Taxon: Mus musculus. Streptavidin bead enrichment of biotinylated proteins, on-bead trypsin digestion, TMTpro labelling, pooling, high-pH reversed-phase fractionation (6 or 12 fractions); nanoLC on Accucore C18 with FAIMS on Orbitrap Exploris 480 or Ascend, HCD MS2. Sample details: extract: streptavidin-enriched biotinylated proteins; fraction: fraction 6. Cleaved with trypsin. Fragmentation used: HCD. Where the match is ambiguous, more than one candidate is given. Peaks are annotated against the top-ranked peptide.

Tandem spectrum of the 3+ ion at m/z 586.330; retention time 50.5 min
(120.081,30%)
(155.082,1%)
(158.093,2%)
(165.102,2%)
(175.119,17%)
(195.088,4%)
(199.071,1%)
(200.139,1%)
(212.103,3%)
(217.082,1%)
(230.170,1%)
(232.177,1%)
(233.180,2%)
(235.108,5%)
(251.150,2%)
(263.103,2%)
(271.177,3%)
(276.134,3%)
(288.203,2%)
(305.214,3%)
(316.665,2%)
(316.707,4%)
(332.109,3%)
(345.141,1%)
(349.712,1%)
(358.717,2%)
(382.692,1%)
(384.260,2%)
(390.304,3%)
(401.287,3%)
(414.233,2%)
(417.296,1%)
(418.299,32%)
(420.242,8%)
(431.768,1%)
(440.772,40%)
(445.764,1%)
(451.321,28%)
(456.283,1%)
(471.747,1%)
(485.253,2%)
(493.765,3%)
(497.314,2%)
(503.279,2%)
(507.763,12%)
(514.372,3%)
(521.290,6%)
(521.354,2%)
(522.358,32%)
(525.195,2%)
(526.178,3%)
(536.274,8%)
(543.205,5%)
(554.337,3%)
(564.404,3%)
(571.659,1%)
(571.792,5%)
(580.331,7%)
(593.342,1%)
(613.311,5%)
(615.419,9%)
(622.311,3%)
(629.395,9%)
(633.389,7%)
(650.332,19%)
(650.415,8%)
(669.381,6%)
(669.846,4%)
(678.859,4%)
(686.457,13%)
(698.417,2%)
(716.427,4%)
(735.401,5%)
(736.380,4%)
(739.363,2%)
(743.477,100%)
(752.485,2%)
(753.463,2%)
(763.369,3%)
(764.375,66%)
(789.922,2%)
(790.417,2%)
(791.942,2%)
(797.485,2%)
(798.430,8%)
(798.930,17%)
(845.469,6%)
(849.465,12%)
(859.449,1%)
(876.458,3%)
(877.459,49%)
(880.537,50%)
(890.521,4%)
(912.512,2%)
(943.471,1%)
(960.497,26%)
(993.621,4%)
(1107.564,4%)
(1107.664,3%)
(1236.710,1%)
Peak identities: 175.119 = y1 +R; 288.203 = y2 +L; 401.287 = y3 +L; 514.372 = y4 +L; 615.419 = y5 +T; 686.457 = y6 +A; 743.477 = y7 +G; 880.537 = y8 +H; 440.772 = y8++; 993.621 = y9 +I; 497.314 = y9++; 1107.664 = y10 +N; 554.337 = y10++; 1236.710 = y11 +E; 669.381 = y12++ +T; 420.242 = b1 +(+304.21)-D; 521.290 = b2 +T; 650.332 = b3 +E; 764.375 = b4 +N; 877.459 = b5 +I; 507.763 = b6++ +H; 536.274 = b7++ +G; 571.792 = b8++ +A; 622.311 = b9++ +T; 678.859 = b10++ +L; 735.401 = b11++ +L; 791.942 = b12++ +L; 158.093 = y1-NH3; 271.177 = y2-NH3; 384.260 = y3-NH3; 431.768 = y8-H2O++; 503.279 = b2-H2O; 859.449 = b5-H2O; 613.311 = b9-H2O++; 669.846 = b10-H2O++; 736.380 = a4; 849.465 = a5; 580.331 = precursor-H2O+++; 195.088 = int. HG; 251.150 = int. IH; 345.141 = int. TEN; 305.214 = intact tag
Proposed peptide: (+304.21)-DTENIHGATLLLR (probable)
Monoisotopic mass: 1755.9804 Da; Share of listed intensity explained: 62%; Cleavages seen: 12 of 12; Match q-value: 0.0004; Protein: Zinc finger ZZ-type and EF-hand domain-containing protein 1 (Zzef1, Q5SSH7); Precursor neutral mass: 1755.968 Da